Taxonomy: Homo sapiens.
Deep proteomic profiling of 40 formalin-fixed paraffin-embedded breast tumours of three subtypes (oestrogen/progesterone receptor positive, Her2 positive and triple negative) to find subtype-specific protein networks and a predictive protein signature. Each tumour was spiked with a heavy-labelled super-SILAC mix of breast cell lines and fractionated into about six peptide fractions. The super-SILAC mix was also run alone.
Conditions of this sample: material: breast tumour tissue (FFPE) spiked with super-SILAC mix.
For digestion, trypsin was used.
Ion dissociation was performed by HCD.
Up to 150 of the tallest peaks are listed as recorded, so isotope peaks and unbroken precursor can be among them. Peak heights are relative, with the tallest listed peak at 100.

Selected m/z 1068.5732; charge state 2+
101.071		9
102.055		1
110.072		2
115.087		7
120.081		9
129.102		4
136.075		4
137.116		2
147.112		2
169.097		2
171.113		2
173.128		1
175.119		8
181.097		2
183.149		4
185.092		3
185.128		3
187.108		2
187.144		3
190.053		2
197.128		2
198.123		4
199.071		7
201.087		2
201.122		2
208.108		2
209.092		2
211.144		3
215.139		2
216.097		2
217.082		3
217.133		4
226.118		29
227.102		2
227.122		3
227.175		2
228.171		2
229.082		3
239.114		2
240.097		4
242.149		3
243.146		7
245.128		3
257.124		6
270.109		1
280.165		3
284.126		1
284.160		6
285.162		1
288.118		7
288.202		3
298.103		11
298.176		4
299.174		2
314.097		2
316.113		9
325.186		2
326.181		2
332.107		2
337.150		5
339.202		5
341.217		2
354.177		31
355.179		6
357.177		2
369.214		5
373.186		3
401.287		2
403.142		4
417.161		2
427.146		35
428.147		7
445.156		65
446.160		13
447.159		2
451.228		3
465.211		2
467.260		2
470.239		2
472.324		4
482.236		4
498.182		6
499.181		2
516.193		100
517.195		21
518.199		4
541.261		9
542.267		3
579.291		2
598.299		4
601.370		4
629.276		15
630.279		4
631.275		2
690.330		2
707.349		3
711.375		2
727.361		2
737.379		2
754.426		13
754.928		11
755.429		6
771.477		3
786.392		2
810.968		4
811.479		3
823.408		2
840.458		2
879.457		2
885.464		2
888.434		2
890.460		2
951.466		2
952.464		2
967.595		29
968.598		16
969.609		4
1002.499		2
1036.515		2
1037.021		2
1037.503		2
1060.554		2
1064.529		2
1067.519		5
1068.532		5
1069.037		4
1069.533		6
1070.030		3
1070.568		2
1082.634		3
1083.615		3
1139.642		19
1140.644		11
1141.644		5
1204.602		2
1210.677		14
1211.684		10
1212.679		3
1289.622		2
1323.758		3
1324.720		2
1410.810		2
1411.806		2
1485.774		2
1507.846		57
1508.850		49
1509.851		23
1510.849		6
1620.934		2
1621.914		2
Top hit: (+42.01)-ADSEALPSLAGDPVAVEALLR
Reliability: almost certain
Modified residues: acetylation on the N-terminus; Chemical formula: C93H154N24O33; Precursor error: +9.7 ppm; Intensity explained: 70%; Bond coverage: 15 of 20; Source protein: Cysteine sulfinic acid decarboxylase (CSAD, Q9Y600); Organism: Homo sapiens; Observed mass: 2135.132 Da; Residues whose order the peaks leave open: A1-D2, P7-S8, G11-D12, P13-V14, A15-V16
Matched peaks:
- 175.119: y1
- 288.202: y2
- 401.287: y3
- 472.324: y4
- 601.370: y5
- 771.477: y7
- 967.595: y9
- 1139.642: y11
- 1210.677: y12
- 1323.758: y13
- 1507.846: y15
- 754.426: y15 2+
- 1620.934: y16
- 810.968: y16 2+
- 229.082: b2
- 316.113: b3
- 445.156: b4
- 516.193: b5
- 629.276: b6
- 298.103: b3-H2O
- 427.146: b4-H2O
- 498.182: b5-H2O
- 201.087: a2
- 288.118: a3
- 417.161: a4
- 171.113: VA internal
- 173.128: SL-CO internal
- 183.149: LP-CO internal
- 185.092: PS internal
- 185.128: AL internal
- 197.128: PV internal
- 199.071: SE-H2O internal
- 201.122: SL internal
- 211.144: LP internal
- 217.082: SE internal
- 227.175: LL internal
- 242.149: LAG internal
- 270.109: GDP internal
- 280.165: LPS-H2O internal
- 298.176: LPS internal
- 314.097: DSE-H2O internal
- 332.107: DSE internal
- 357.177: LAGD internal
- 369.214: ALPS internal
- 403.142: DSEA internal
- 541.261: PSLAGD internal
- 102.055: imm(E)
- 428.147: b4-H2O M+1
- 446.160: b4 M+1
- 447.159: b4 M+2
- 499.181: b5-H2O M+1
- 517.195: b5 M+1
- 518.199: b5 M+2
- 542.267: PSLAGD internal M+1
- 630.279: b6 M+1
- 754.928: y15 2+ M+1
- 755.429: y15 2+ M+2
- 968.598: y9 M+1
- 969.609: y9 M+2
- 1140.644: y11 M+1
- 1141.644: y11 M+2
- 1211.684: y12 M+1
- 1212.679: y12 M+2
- 1508.850: y15 M+1
- 1509.851: y15 M+2
- 1510.849: y15 M+3